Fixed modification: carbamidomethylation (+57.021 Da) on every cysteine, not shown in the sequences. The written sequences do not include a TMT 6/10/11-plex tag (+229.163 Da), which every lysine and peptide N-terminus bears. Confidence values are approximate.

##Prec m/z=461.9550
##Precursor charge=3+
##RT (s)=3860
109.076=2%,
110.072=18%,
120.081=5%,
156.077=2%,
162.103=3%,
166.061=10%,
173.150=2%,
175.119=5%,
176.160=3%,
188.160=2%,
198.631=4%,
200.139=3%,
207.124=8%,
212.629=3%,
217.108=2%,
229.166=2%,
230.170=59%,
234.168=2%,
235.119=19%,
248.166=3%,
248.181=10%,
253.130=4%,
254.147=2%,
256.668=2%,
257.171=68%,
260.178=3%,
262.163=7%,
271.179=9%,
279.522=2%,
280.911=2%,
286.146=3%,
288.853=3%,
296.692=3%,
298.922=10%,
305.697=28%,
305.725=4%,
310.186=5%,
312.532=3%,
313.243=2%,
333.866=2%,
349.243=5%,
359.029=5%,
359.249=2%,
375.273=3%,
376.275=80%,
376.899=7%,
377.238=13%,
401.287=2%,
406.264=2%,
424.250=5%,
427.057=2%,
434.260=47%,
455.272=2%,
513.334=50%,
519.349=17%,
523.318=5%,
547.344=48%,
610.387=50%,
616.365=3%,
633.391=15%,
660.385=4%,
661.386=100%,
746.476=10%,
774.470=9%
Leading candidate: FGINIPHK
Conf.: near certain, 99%
Alternatives: none
Modified residues: only the fixed ones | Monoisotopic mass: 1382.8440 Da | Error: -0.6 ppm | Intensity explained: 80% | Backbone bonds with an ion: 7 of 7 | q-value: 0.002 | Precursor neutral mass: 1382.843 Da
Assignments:
* 661.386 = b4
* 376.275 = y1
* 257.171 = y2++
* 230.170 = whole tag
* 610.387 = y3
* 513.334 = y2
* 547.344 = b3
* 434.260 = b2
* 305.697 = y3++
* 235.119 = internal PH
* 110.072 = imm H
* 519.349 = a3
* 633.391 = a4
* 377.238 = b1
* 746.476 = a5
* 774.470 = b5
* 207.124 = internal PH-CO
* 120.081 = imm F
* 349.243 = a1
* 406.264 = a2
* 359.249 = y1-NH3

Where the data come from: Organism(s): Mus musculus. The sample: material: CD4+ T cell blasts; extract: streptavidin affinity purification; mixed: p110δ-AviTag vs control pull-down, unstimulated vs TCR-stimulated. Proteins were cut into peptides with trypsin. Mass spectrometer: Q Exactive Plus. Fragmentation method: HCD.